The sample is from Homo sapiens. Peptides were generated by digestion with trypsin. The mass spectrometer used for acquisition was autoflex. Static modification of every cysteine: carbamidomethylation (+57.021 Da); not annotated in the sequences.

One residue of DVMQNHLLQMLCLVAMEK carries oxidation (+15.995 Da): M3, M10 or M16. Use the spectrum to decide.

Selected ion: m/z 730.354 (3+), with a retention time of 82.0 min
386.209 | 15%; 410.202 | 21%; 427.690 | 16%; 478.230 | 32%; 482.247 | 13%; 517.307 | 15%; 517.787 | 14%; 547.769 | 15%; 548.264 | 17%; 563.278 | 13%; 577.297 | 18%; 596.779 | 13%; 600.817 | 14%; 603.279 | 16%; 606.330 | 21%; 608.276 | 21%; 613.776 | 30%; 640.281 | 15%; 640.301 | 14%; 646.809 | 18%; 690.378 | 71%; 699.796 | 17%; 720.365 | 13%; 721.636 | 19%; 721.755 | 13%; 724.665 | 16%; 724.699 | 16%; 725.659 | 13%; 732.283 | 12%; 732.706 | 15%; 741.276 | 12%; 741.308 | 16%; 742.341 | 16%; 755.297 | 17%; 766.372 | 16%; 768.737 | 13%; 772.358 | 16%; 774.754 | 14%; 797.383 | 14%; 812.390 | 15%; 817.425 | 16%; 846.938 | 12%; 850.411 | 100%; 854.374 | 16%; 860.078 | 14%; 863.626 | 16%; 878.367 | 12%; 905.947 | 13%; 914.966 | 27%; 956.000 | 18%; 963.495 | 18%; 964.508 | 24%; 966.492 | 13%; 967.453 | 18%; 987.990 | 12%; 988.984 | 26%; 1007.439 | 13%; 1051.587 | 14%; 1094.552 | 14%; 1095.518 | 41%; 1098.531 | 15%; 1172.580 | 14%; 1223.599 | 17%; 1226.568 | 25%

It is M3, and not M10, that fits b9 2+ at 548.264, b8 at 967.453 and b9 at 1095.518. The observation of y6 at 690.378, y7 at 850.411 and b9 at 1095.518 is consistent with M3 and inconsistent with M16. The modification lies on M3, hence DVM[Oxidation]QNHLLQMLCLVAMEK.

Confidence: 95%
Fragment matches:
y7: 850.411
y6: 690.378
b9: 1095.518
y4: 478.230
b10 2+: 613.776
b10: 1226.568
y8: 963.495
b8: 967.453
y5: 577.297
b9 2+: 548.264
y10-NH3 2+: 603.279
b6: 741.308
b7 2+: 427.690
b7: 854.374
parent-NH3 3+: 724.665
y9 2+: 547.769
y9: 1094.552
y15-NH3 2+: 905.947
y8 2+: 482.247
y16 2+: 987.990